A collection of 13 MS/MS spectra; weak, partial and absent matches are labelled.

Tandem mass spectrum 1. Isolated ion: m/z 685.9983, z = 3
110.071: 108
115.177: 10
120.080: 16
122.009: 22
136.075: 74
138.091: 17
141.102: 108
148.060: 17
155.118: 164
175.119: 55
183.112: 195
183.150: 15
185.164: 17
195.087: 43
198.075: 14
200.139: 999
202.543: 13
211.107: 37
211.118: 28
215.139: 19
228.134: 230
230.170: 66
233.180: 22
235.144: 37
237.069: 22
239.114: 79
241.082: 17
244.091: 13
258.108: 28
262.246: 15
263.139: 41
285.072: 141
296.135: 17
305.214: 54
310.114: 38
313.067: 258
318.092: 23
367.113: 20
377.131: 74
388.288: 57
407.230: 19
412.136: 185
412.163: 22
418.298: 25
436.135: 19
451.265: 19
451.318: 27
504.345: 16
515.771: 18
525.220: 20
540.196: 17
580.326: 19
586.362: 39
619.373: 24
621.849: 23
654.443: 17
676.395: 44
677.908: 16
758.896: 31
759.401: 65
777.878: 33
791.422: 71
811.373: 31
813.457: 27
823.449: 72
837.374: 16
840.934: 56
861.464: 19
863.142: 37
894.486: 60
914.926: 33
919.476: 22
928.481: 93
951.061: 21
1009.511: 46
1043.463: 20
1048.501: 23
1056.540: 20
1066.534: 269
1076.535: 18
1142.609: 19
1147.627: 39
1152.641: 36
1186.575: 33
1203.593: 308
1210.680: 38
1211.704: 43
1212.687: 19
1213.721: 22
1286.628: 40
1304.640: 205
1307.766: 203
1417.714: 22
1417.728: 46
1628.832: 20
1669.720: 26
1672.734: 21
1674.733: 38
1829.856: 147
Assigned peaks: 148.060 is y(1), 823.449 is y(4), 894.486 is y(5), 1009.511 is y(6), 1066.534 is y(7), 1203.593 is y(8), 1304.640 is y(9), 1417.728 is y(10), 758.896 is y(11)^2, 914.926 is y(13)^2, 228.134 is b(2), 377.131 is b(3), 540.196 is b(4), 258.108 is y(2)-18, 1186.575 is y(8)-17, 1286.628 is y(9)-18, 211.107 is b(2)-17, 200.139 is a(2), 195.087 is int. HG, 211.118 is int. TH-28, 215.139 is int. IT, 235.144 is int. YV-28, 239.114 is int. TH, 244.091 is int. DQ, 263.139 is int. YV, 285.072 is int. C[+45.9877]Y-28, 296.135 is int. THG, 310.114 is int. HGD, 313.067 is int. C[+45.9877]Y, 412.136 is int. C[+45.9877]YV, 451.265 is int. VITH, 504.345 is int. AK[+304.2071], 525.220 is int. IC[+45.9877]YV, 619.373 is int. DAK[+304.2071], 676.395 is int. K[+304.2071]DQ, 110.071 is immonium H, 136.075 is immonium Y, 305.214 is cleaved tag
Sequence: NIC[+45.9877]YVITHGDAK[+304.2071]DQE
Estimated probability: 0.90

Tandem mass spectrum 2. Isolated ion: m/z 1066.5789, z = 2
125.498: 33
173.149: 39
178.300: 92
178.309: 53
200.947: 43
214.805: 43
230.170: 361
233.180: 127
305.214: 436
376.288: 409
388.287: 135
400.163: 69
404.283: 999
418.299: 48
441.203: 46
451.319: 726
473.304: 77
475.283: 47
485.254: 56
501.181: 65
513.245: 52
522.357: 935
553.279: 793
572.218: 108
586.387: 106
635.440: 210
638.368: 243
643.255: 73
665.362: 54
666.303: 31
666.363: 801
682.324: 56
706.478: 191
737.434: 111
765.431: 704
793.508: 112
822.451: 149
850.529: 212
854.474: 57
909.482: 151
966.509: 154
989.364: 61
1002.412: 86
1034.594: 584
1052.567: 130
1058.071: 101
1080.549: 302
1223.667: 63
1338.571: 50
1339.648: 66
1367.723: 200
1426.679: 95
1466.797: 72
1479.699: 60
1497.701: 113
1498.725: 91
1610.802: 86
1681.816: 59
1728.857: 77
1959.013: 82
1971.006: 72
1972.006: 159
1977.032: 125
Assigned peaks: 451.319 is y(1), 522.357 is y(2), 635.440 is y(3), 706.478 is y(4), 793.508 is y(5), 850.529 is y(6), 1223.667 is y(9), 1367.723 is y(11), 1466.797 is y(12), 1728.857 is y(14), 404.283 is b(1), 553.279 is b(2), 666.363 is b(3), 765.431 is b(4), 822.451 is b(5), 909.482 is b(6), 966.509 is b(7), 1080.549 is b(8), 1339.648 is b(10), 1426.679 is b(11), 1497.701 is b(12), 1610.802 is b(13), 1681.816 is b(14), 1034.594 is y(7)-18, 1479.699 is b(12)-18, 376.288 is a(1), 638.368 is a(3), 737.434 is a(4), 1058.071 is prec-17^2, 305.214 is cleaved tag
Sequence: [+304.2071]-VC[+45.9877]IVGSGNW[+15.9949]GSAIAK[+304.2071]
Estimated probability: 0.40

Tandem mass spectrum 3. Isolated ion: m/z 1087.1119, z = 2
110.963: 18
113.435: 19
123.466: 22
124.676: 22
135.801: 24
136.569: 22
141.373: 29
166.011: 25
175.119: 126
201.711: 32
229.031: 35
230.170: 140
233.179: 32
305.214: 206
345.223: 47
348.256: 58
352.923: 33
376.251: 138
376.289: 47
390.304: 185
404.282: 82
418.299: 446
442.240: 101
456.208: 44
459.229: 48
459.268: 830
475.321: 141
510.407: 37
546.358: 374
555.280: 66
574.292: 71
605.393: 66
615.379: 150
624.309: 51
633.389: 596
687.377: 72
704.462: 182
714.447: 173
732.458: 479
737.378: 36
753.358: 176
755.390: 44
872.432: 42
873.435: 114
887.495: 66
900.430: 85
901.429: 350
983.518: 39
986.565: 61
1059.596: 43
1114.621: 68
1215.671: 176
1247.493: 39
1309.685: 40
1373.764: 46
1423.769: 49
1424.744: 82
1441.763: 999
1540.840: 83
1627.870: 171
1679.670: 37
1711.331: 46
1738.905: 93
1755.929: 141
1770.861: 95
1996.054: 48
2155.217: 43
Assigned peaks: 175.119 is y(1), 345.223 is y(3), 459.268 is y(4), 574.292 is y(5), 687.377 is y(6), 887.495 is y(8), 986.565 is y(9), 1114.621 is y(10), 1215.671 is y(11), 1441.763 is y(13), 1540.840 is y(14), 1627.870 is y(15), 1755.929 is y(16), 418.299 is b(1), 546.358 is b(2), 633.389 is b(3), 732.458 is b(4), 1059.596 is b(7), 1373.764 is b(10), 442.240 is y(4)-17, 1424.744 is y(13)-17, 1738.905 is y(16)-17, 615.379 is b(3)-18, 714.447 is b(4)-18, 390.304 is a(1), 605.393 is a(3), 704.462 is a(4), 456.208 is int. PETQ, 555.280 is int. PETQV, 305.214 is cleaved tag
Sequence: [TMTpro]-LQSVPETQVSILDNGLR
Estimated probability: 0.99

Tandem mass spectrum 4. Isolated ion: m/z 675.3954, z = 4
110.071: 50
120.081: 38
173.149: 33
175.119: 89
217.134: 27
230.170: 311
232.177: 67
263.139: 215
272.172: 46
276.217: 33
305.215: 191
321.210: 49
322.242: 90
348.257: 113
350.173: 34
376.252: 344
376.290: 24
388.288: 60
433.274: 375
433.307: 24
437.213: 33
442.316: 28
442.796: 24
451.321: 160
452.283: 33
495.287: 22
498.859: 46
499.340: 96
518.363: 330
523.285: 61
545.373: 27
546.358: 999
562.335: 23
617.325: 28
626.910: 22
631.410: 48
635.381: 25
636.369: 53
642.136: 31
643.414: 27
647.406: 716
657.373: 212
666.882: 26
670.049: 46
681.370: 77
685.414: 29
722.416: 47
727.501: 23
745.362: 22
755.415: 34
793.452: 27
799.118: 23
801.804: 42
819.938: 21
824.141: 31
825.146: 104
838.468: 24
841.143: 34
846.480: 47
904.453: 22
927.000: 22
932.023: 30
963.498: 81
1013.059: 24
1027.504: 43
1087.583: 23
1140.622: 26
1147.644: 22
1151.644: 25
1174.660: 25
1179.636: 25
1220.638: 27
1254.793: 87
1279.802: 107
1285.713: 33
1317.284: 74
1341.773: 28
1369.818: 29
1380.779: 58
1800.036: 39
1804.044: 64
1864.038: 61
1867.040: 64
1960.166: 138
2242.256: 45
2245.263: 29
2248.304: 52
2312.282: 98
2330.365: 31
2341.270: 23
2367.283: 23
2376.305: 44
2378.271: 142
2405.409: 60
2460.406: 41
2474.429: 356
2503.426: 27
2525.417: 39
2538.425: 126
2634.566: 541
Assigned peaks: 451.321 is y(1), 442.316 is y(2)^2, 498.859 is y(3)^2, 1254.793 is y(5), 1369.818 is y(6), 685.414 is y(6)^2, 523.285 is b(1), 636.369 is b(2), 433.307 is y(1)-18, 1380.779 is b(6)-64, 495.287 is a(1), 722.416 is a(3), 305.215 is cleaved tag
Sequence: [TMTpro]-W[Dioxidation]LNM[Oxidation]K[TMTpro]DEELK[TMTpro]K[TMTpro]
Estimated probability: 0.40

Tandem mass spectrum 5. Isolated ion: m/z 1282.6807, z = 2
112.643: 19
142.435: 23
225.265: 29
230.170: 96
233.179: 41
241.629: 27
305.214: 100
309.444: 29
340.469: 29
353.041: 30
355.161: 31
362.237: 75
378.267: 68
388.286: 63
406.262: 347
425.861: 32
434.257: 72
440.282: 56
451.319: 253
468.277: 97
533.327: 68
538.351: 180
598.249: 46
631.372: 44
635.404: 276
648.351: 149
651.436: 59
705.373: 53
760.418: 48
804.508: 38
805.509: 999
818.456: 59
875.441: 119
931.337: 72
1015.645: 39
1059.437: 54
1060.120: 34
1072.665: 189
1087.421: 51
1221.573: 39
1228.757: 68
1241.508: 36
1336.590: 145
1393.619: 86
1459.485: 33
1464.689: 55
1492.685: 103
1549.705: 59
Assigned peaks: 451.319 is y(1), 538.351 is y(2), 651.436 is y(3), 805.509 is y(5), 1015.645 is y(7), 1072.665 is y(8), 1228.757 is y(10), 406.262 is b(1), 631.372 is b(3), 760.418 is b(4), 875.441 is b(5), 1221.573 is b(7), 1336.590 is b(8), 1393.619 is b(9), 1492.685 is b(10), 1549.705 is b(11), 378.267 is a(1), 1464.689 is a(10), 355.161 is int. PQE, 598.249 is int. PQEDQ, 305.214 is cleaved tag
Sequence: [TMTpro]-TPQEDQW[Dioxidation]DGVGPIPGLSK[TMTpro]
Estimated probability: 0.90

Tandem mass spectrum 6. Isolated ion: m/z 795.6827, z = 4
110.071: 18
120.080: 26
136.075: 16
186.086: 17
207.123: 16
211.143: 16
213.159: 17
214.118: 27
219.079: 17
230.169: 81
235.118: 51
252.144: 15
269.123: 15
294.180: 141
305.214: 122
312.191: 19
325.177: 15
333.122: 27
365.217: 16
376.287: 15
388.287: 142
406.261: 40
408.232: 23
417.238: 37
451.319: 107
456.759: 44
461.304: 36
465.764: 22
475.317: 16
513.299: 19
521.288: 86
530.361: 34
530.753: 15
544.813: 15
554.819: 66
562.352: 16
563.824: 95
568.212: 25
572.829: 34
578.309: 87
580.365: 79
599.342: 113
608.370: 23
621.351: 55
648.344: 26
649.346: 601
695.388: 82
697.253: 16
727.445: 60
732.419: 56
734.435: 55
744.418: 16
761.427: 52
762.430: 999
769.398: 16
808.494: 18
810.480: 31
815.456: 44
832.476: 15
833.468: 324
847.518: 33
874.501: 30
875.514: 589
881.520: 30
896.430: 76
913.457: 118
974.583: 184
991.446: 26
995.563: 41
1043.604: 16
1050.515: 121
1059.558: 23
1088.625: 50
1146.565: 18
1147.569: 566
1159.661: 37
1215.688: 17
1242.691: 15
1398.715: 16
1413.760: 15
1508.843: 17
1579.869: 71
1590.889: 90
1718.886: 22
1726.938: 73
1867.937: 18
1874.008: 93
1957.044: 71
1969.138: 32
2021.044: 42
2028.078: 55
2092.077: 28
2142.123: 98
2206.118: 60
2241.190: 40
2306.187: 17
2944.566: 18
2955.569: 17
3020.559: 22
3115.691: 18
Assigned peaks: 451.319 is y(1), 580.365 is y(2), 695.388 is y(3), 913.457 is y(4), 1050.515 is y(5), 1147.569 is y(6), 1579.869 is y(7), 1726.938 is y(8), 1874.008 is y(9), 2021.044 is y(10), 2092.077 is y(11), 2206.118 is y(12), 406.261 is b(1), 521.288 is b(2), 578.309 is b(3), 649.346 is b(4), 762.430 is b(5), 875.514 is b(6), 974.583 is b(7), 1088.625 is b(8), 1159.661 is b(9), 562.352 is y(2)-18, 896.430 is y(4)-17, 1957.044 is y(10)-64, 2028.078 is y(11)-64, 2142.123 is y(12)-64, 2241.190 is y(13)-64, 744.418 is b(5)-18, 1242.691 is b(10)-64, 1969.138 is b(13)-64, 621.351 is a(4), 734.435 is a(5), 847.518 is a(6), 186.086 is int. NA, 207.123 is int. PH-28, 213.159 is int. LV, 214.118 is int. VN, 219.079 is int. AM[Oxidation], 235.118 is int. PH, 333.122 is int. NAM[Oxidation], 530.361 is int. K[TMTpro]P, 568.212 is int. PHW[Dioxidation]D, 697.253 is int. PHW[Dioxidation]DE, 727.445 is int. FFK[TMTpro], 110.071 is immonium H, 120.080 is immonium F, 305.214 is cleaved tag
Sequence: [TMTpro]-TDGALLVNAM[Oxidation]FFK[TMTpro]PHW[Dioxidation]DEK[TMTpro]
Estimated probability: 0.90

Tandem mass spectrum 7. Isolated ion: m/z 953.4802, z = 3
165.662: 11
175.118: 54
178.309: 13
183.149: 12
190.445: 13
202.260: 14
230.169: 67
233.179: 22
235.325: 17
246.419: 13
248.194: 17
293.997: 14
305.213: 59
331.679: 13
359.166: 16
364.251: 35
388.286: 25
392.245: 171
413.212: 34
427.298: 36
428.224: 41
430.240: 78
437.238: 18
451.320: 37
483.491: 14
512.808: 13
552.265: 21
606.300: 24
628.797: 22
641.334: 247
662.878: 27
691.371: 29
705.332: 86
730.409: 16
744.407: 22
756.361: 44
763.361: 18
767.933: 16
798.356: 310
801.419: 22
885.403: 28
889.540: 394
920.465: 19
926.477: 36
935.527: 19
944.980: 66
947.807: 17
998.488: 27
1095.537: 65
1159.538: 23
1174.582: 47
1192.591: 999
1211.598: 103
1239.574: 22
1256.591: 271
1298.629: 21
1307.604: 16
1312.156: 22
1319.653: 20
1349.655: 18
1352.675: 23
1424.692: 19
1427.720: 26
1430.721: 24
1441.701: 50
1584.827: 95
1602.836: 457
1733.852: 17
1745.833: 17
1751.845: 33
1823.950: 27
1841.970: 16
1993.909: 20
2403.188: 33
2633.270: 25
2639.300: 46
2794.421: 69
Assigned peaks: 175.118 is y(1), 430.240 is y(4), 705.332 is y(7), 1159.538 is y(11), 1256.591 is y(12), 628.797 is y(12)^2, 392.245 is b(1), 691.371 is b(3), 662.878 is b(6)^2, 744.407 is b(7)^2, 1602.836 is b(8), 413.212 is y(4)-17, 641.334 is y(7)-64, 756.361 is y(8)-64, 885.403 is y(9)-64, 998.488 is y(10)-64, 1095.537 is y(11)-64, 1192.591 is y(12)-64, 1239.574 is y(12)-17, 2403.188 is y(19)-64, 1584.827 is b(8)-18, 1298.629 is b(18)-17^2, 364.251 is a(1), 947.807 is prec-17^3, 437.238 is int. PPLE, 552.265 is int. PPLED, 305.213 is cleaved tag
Sequence: [TMTpro]-SPW[Oxidation]SNK[TMTpro]YDPPLEDGAM[Oxidation]PSAR
Estimated probability: 0.25
Alternatives: [TMTpro]-SP[Oxidation]WSNK[TMTpro]YDPPLEDGAM[Oxidation]PSAR (0.15)
Too few site-determining ions to place the modification firmly.

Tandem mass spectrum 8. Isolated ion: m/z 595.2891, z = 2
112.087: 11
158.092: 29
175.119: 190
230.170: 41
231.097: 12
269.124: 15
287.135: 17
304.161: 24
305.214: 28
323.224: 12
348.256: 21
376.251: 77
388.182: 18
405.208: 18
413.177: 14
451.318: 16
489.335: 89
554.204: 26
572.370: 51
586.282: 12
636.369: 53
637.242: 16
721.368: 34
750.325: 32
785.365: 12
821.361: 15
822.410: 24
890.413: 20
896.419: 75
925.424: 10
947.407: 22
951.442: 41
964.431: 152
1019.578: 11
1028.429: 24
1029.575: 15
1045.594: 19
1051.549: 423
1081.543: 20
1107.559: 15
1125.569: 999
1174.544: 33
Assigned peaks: 175.119 is y(1), 304.161 is y(2), 405.208 is y(3), 554.204 is y(4), 376.251 is b(1), 489.335 is b(2), 636.369 is b(3), 785.365 is b(4), 158.092 is y(1)-17, 287.135 is y(2)-17, 388.182 is y(3)-17, 637.242 is y(5)-64, 750.325 is y(6)-64, 572.370 is b(3)-64, 721.368 is b(4)-64, 348.256 is a(1), 586.282 is prec-18^2, 112.087 is immonium R-17, 305.214 is cleaved tag
Sequence: [+304.2071]-ALM[+15.9949]C[+45.9877]TER
Estimated probability: 0.90

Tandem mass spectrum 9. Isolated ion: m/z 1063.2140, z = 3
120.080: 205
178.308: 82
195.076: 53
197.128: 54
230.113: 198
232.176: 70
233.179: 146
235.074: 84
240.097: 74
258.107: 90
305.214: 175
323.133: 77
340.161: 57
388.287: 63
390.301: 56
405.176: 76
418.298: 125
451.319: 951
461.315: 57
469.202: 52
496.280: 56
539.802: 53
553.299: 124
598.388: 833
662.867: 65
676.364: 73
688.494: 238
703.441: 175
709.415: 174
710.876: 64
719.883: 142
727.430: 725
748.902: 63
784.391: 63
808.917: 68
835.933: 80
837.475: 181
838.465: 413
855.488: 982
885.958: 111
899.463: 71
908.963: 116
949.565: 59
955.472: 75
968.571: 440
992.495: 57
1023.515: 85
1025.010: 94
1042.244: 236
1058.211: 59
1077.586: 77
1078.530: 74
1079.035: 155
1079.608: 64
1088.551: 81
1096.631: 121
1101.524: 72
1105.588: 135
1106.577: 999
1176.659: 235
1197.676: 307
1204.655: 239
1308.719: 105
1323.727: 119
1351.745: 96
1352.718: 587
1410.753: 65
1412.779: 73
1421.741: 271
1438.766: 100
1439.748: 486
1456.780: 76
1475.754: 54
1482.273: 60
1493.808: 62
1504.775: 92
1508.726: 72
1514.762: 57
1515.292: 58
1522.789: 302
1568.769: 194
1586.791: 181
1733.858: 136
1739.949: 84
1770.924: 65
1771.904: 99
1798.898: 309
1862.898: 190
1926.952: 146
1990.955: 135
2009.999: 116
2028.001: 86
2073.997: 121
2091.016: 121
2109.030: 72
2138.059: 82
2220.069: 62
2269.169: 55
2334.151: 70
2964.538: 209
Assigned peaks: 451.319 is y(1), 598.388 is y(2), 727.430 is y(3), 855.488 is y(4), 968.571 is y(5), 1096.631 is y(6), 1197.676 is y(7), 992.495 is y(13)^2, 461.315 is b(1), 703.441 is b(3), 496.280 is b(7)^2, 1105.588 is b(8), 553.299 is b(8)^2, 1204.655 is b(9), 676.364 is b(10)^2, 1438.766 is b(11), 719.883 is b(11)^2, 1990.955 is b(15), 2220.069 is b(17), 709.415 is y(3)-18, 837.475 is y(4)-18, 838.465 is y(4)-17, 1079.608 is y(6)-17, 1308.719 is y(8)-18, 1421.741 is b(11)-17, 710.876 is b(11)-18^2, 1568.769 is b(12)-17, 784.391 is b(12)-18^2, 1926.952 is b(15)-64, 2028.001 is b(16)-64, 2073.997 is b(16)-18, 1101.524 is b(17)-18^2, 1176.659 is a(9), 230.113 is int. TQ, 235.074 is int. SM[Oxidation], 240.097 is int. QE-18, 258.107 is int. QE, 405.176 is int. QEF, 120.080 is immonium F, 305.214 is cleaved tag
Sequence: [TMTpro]-RIEGGSSNVFSM[Oxidation]FEQ[Deamidated]TQIQEFK[TMTpro]
Estimated probability: 0.70
Alternatives: [TMTpro]-RIEGGSSNVFSM[Oxidation]FEQTQIQEFK[TMTpro] as its M+1 isotope (0.05)
The extra dalton could be deamidation or an isotope peak.

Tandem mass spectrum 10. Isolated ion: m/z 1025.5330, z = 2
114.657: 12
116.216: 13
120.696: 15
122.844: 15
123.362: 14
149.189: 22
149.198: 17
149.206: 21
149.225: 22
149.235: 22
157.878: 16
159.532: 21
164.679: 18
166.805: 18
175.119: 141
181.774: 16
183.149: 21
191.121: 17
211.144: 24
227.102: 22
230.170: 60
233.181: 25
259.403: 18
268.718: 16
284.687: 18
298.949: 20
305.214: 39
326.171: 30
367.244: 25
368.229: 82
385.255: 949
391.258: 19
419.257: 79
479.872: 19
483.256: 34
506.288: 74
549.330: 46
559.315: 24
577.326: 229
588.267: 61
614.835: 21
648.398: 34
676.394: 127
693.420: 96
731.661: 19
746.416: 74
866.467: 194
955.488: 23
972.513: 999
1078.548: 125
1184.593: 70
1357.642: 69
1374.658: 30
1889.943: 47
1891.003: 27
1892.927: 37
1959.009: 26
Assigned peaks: 175.119 is y(1), 385.255 is y(3), 746.416 is y(6), 972.513 is y(8), 1184.593 is y(10), 1374.658 is y(11), 419.257 is b(1), 506.288 is b(2), 577.326 is b(3), 676.394 is b(4), 866.467 is b(5), 1078.548 is b(7), 367.244 is y(3)-18, 368.229 is y(3)-17, 483.256 is y(4)-17, 955.488 is y(8)-17, 1357.642 is y(11)-17, 559.315 is b(3)-18, 391.258 is a(1), 549.330 is a(3), 648.398 is a(4), 183.149 is int. PL-28, 211.144 is int. PL, 227.102 is int. PE, 326.171 is int. PEV, 588.267 is int. PEVFD, 305.214 is cleaved tag
Sequence: [TMTpro]-NSAVW[Trp->Kynurenin]PDPEVFDPLR
Estimated probability: 0.90

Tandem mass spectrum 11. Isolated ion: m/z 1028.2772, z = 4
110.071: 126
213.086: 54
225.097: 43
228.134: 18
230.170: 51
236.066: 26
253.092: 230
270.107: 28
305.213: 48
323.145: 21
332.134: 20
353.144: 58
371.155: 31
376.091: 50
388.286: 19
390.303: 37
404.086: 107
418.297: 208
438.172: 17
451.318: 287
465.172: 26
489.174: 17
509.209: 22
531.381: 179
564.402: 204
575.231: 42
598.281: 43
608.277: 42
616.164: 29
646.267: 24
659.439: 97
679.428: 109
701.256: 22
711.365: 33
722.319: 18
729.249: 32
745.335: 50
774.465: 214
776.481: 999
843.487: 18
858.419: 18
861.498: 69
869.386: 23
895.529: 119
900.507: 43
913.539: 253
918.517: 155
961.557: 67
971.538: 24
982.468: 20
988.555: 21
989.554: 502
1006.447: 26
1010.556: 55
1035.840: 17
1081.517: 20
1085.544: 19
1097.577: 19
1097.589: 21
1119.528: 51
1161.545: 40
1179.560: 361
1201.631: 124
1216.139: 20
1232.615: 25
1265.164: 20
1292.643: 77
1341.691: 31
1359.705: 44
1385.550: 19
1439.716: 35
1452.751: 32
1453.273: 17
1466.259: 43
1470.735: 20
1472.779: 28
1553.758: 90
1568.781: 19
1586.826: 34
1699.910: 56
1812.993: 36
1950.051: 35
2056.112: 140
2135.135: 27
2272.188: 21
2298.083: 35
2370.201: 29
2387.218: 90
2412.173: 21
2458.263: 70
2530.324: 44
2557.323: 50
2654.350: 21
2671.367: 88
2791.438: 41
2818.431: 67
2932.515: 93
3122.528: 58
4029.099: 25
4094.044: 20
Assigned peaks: 451.318 is y(1), 564.402 is y(2), 679.428 is y(3), 776.481 is y(4), 913.539 is y(5), 1179.560 is y(7), 1292.643 is y(8), 1439.716 is y(9), 1553.758 is y(10), 2298.083 is y(17), 418.297 is b(1), 531.381 is b(2), 659.439 is b(3), 774.465 is b(4), 861.498 is b(5), 918.517 is b(6), 989.554 is b(7), 1201.631 is b(9), 1359.705 is b(11), 1472.779 is b(12), 1586.826 is b(13), 1699.910 is b(14), 1812.993 is b(15), 1950.051 is b(16), 2135.135 is b(18), 2272.188 is b(19), 2387.218 is b(20), 2458.263 is b(21), 2557.323 is b(22), 2671.367 is b(23), 2818.431 is b(24), 1466.259 is b(25)^2, 895.529 is y(5)-18, 1010.556 is y(6)-18, 1161.545 is y(7)-18, 843.487 is b(5)-18, 900.507 is b(6)-18, 971.538 is b(7)-18, 1341.691 is b(11)-18, 2370.201 is b(20)-17, 2654.350 is b(23)-17, 390.303 is a(1), 961.557 is a(7), 213.086 is int. PD, 225.097 is int. HD-28, 228.134 is int. LN, 253.092 is int. HD, 270.107 is int. PDG, 323.145 is int. HGQ, 371.155 is int. PDGT, 404.086 is int. C[+47.9847]DH, 438.172 is int. GQHD, 465.172 is int. DHPD, 598.281 is int. PDGTLN, 110.071 is immonium H, 305.213 is cleaved tag
Sequence: [+304.2071]-LLQDSGAPDGTLNIIHGQHDAVNFIC[+47.9847]DHPDIK[+304.2071]
Estimated probability: 0.40

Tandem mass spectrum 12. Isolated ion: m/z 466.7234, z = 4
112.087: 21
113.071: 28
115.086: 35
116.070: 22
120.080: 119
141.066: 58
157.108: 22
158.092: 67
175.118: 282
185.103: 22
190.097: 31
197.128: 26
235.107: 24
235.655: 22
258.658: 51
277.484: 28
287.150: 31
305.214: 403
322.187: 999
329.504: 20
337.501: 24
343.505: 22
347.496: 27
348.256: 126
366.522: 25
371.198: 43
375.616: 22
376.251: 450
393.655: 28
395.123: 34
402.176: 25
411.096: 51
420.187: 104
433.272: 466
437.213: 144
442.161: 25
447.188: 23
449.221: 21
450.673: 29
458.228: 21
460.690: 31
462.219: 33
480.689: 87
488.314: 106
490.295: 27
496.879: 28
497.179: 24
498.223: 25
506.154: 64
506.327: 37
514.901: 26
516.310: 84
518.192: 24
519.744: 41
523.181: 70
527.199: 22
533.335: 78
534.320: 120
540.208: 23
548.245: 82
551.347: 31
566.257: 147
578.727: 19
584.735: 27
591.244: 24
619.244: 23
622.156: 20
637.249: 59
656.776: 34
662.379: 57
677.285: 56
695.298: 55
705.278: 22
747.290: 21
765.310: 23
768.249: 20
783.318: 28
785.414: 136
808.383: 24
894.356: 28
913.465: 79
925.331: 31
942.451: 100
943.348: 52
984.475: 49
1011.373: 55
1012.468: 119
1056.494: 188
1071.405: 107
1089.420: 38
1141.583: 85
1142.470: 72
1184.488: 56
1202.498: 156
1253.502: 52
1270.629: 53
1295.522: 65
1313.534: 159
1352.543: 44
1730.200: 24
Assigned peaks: 175.118 is y(1), 322.187 is y(2), 437.213 is y(3), 566.257 is y(4), 695.298 is y(5), 808.383 is y(6), 1089.420 is y(8), 1202.498 is y(9), 376.251 is b(1), 433.272 is b(2), 534.320 is b(3), 662.379 is b(4), 942.451 is b(6), 1056.494 is b(7), 157.108 is y(1)-18, 158.092 is y(1)-17, 420.187 is y(3)-17, 548.245 is y(4)-18, 677.285 is y(5)-18, 1071.405 is y(8)-18, 1184.488 is y(9)-18, 1313.534 is y(10)-17, 656.776 is y(10)-18^2, 516.310 is b(3)-18, 348.256 is a(1), 506.327 is a(3), 462.219 is prec-18^4, 395.123 is int. IE[Cation:Ca]N, 523.181 is int. QIE[Cation:Ca]N, 112.087 is immonium R-17, 120.080 is immonium F, 305.214 is cleaved tag
Sequence: [TMTpro]-AGTQIENIEEDFR + a calcium ion in place of two protons (+37.947 Da) (site open)
Estimated probability: 0.90

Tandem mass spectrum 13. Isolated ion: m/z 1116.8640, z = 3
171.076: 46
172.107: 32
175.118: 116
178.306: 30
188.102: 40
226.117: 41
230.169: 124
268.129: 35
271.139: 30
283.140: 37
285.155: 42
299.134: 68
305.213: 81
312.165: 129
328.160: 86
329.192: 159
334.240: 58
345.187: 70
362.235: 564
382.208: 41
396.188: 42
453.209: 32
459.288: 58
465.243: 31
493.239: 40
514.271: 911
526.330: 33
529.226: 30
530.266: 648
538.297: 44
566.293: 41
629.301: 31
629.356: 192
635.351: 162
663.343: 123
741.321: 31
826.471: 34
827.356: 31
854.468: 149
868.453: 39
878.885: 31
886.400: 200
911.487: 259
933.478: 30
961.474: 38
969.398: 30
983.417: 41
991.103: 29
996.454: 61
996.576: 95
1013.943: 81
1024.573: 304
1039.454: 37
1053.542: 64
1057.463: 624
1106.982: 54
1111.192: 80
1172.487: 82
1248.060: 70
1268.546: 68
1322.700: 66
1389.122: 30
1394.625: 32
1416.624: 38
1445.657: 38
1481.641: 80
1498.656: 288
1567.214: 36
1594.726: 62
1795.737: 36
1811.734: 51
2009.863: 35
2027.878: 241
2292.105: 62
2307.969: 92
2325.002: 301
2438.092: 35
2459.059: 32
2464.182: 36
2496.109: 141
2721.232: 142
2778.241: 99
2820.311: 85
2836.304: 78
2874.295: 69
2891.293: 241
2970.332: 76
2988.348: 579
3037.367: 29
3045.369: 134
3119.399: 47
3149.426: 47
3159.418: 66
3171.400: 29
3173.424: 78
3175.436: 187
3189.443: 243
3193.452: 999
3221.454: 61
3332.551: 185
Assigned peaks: 175.118 is y(1), 329.192 is y(3), 514.271 is y(5), 629.301 is y(6), 886.400 is y(9), 1057.463 is y(11), 1172.487 is y(12), 1498.656 is y(15), 1013.943 is y(21)^2, 2325.002 is y(24), 2438.092 is y(25), 1248.060 is y(26)^2, 1389.122 is y(29)^2, 1445.657 is y(30)^2, 996.454 is y(31)^3, 362.235 is b(1), 459.288 is b(2), 629.356 is b(4), 854.468 is b(6), 911.487 is b(7), 1024.573 is b(8), 1322.700 is b(11), 2292.105 is b(21), 312.165 is y(3)-17, 983.417 is y(10)-17, 1039.454 is y(11)-18, 1481.641 is y(15)-17, 741.321 is y(15)-17^2, 2009.863 is y(21)-17, 2307.969 is y(24)-17, 2970.332 is y(31)-17, 2874.295 is b(28)-18, 334.240 is a(1), 826.471 is a(6), 996.576 is a(8), 1111.192 is prec-17^3, 171.076 is int. P[Oxidation]G, 226.117 is int. PQ, 268.129 is int. PP[Oxidation]G, 283.140 is int. GPQ, 299.134 is int. P[Oxidation]GQ, 396.188 is int. P[Oxidation]GPQ, 453.209 is int. P[Oxidation]GPQG, 493.239 is int. PP[Oxidation]GPQ, 529.226 is int. P[Oxidation]GTAGE, 566.293 is int. P[Oxidation]GPQGL, 305.213 is cleaved tag
Sequence: [TMTpro]-GPP[Oxidation]GPQGLP[Oxidation]GQP[Oxidation]GTAGEP[Oxidation]GRDGNP[Oxidation]GSDGQPGR
Estimated probability: 0.70

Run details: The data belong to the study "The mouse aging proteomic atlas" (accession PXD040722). Species of origin: Mus musculus. Enzyme used for proteolysis: trypsin. The data come from Orbitrap Fusion Lumos.